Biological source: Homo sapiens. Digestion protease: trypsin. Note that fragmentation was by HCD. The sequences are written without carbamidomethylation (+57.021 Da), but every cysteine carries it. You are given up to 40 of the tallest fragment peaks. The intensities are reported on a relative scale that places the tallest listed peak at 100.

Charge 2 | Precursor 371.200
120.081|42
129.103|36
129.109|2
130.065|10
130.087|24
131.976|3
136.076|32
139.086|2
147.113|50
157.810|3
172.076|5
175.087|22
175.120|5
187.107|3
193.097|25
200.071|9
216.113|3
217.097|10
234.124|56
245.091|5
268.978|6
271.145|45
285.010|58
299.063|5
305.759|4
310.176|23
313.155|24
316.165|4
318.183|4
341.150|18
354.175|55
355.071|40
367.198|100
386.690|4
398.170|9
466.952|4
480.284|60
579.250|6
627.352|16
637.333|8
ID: NFLGYK
Confidence: 70%
Competing matches: NFIGYK [25%]
Annotation, taking the likeliest candidate: immonium F at 120.081, y1-H2O at 129.103, y1-NH3 at 130.087, immonium Y at 136.076, y1 at 147.113, a2 at 234.124, b2-NH3 at 245.091, y2 at 310.176, FLG internal at 318.183, y3 at 367.198, y4 at 480.284, y5 at 627.352